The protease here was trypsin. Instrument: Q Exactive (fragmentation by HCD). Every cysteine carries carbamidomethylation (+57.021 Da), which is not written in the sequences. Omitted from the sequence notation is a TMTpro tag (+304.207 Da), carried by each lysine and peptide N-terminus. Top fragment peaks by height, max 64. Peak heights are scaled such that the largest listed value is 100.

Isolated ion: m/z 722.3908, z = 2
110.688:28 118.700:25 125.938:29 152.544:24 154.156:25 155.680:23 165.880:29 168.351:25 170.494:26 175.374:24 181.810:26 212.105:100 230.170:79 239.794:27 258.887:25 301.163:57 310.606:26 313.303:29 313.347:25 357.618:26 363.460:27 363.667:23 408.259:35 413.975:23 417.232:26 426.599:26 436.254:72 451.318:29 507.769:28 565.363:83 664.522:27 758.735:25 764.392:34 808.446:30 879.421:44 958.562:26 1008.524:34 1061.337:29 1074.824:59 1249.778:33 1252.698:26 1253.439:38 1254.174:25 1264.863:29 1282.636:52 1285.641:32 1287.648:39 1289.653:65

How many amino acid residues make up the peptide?
Its length is 7 residues.

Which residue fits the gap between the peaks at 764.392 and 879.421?
Delta = 115.029; match: aspartate (D) (residue mass 115.027).

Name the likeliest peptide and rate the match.
MAEQDNK
Estimated confidence: strong

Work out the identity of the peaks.
408.259,a1
436.254,b1
451.318,y1
565.363,y2
764.392,b4
808.446,y4
879.421,b5
1008.524,y6

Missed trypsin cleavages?
The peptide contains none.

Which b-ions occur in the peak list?
b1, b4 and b5.